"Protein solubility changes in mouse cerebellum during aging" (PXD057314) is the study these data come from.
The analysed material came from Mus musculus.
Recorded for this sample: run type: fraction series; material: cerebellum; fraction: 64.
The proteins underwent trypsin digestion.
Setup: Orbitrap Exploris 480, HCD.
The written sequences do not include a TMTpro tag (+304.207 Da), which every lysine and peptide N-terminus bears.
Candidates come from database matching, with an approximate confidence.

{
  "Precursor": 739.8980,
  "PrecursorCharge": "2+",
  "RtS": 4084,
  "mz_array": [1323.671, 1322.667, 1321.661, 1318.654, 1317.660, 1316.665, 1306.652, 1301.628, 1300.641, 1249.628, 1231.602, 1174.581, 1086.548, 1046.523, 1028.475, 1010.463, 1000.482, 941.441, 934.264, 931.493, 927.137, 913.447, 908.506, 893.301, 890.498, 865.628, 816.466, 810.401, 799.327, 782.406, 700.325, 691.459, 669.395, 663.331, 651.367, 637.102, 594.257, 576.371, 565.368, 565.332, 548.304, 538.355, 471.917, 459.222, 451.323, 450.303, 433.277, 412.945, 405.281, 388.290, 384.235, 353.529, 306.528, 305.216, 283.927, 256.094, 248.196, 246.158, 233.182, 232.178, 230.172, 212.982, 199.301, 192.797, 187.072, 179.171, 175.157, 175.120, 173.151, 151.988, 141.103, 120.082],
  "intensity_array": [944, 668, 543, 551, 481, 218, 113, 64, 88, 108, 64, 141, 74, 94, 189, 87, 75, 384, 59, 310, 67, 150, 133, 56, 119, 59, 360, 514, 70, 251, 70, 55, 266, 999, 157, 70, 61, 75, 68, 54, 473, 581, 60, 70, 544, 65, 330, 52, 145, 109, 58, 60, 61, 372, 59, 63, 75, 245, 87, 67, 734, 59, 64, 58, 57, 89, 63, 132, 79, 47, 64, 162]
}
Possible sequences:
- QDDFMSK (prob. 0.99)
Mods: only the fixed ones
Elemental formula: C52[13C]14H105N11[15N]4O20S
Calculated mass: 1477.7732 Da
Explained intensity: 45%
Bonds covered: 6 of 6
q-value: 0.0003
Interpreted peaks: 120.08 immonium F, 305.22 intact tag, 405.28 a1+, 433.28 b1+, 451.32 y1+, 538.36 y2+, 548.30 b2+, 663.33 b3+, 669.40 y3+, 782.41 a4+, 810.40 b4+, 816.47 y4+, 913.45 a5+, 931.49 y5+, 941.44 b5+, 1000.48 a6+, 1010.46 b6-H2O+, 1028.48 b6+, 1046.52 y6+